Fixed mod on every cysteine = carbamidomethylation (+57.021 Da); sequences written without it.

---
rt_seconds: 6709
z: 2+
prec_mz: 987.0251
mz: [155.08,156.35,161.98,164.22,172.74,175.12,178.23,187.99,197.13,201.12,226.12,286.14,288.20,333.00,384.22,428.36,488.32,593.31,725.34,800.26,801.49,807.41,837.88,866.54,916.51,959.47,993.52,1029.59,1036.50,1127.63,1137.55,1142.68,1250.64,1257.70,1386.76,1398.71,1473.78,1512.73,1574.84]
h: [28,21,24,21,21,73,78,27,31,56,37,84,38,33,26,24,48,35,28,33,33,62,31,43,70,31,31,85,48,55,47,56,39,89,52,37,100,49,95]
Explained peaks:
175.12: y1
201.12: internal SL
286.14: b3
288.20: y2
488.32: y4
801.49: y7
916.51: y8
1029.59: y9
1142.68: y10
1257.70: y11
1386.76: y12
1473.78: y13
1574.84: y14
Sequence: AVN[+0.9840]ITSEN[+0.9840]LIDDVVSLIR 95%
Modifications: deamidation on N3 and deamidation on N8; Chemical formula: C85H145N21O32; Monoisotopic mass: 1972.0365 Da; Error: -0.4 ppm; Intensity explained: 48%; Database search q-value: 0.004; From protein: Complement component C9 (C9, P02748); Location: 413-430; Precursor neutral mass: 1972.036 Da; Stretches of unproven order: A1-N3, D12-V14, S15-L16

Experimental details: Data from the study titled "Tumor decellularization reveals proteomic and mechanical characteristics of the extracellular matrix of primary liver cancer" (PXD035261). Sample source (organism): Homo sapiens. Proteolytic enzyme: trypsin. The fragmentation method was HCD, and the measurements were made on Orbitrap Fusion Lumos.